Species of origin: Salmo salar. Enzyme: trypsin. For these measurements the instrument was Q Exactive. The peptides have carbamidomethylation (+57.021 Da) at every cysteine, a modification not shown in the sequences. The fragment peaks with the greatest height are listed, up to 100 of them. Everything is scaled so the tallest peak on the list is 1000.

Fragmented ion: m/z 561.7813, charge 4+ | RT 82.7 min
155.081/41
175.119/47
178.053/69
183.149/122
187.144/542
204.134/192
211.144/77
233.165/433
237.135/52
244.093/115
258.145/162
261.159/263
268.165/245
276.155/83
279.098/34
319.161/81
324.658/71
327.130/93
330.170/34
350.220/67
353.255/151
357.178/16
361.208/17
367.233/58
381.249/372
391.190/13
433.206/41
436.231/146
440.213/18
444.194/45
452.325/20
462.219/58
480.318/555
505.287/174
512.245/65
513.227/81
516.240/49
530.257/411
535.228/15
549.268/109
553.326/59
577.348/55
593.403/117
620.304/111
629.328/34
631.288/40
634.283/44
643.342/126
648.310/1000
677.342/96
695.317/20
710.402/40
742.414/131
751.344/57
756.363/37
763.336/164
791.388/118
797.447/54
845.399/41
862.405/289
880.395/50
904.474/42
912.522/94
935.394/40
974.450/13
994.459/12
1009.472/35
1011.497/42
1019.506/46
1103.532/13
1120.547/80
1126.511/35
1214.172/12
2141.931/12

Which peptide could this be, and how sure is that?
TIDQFKDYITDLNSKADEK (secure, 99%)

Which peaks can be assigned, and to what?
276.155 → y2
462.219 → y4
677.342 → y6
791.388 → y7
904.474 → y8
1019.506 → y9
1120.547 → y10
756.363 → y13++
330.170 → b3
258.145 → y2-H2O
1103.532 → y10-NH3
440.213 → b4-H2O
994.459 → b8-NH3
187.144 → a2

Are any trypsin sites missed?
2; cleavage was missed after K6 and K15.

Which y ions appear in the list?
y2, y4, y6, y7, y8, y9, y10 and y13.

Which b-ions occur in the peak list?
b3.

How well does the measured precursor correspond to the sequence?
Error +0.1 ppm vs. calculated m/z 561.7812.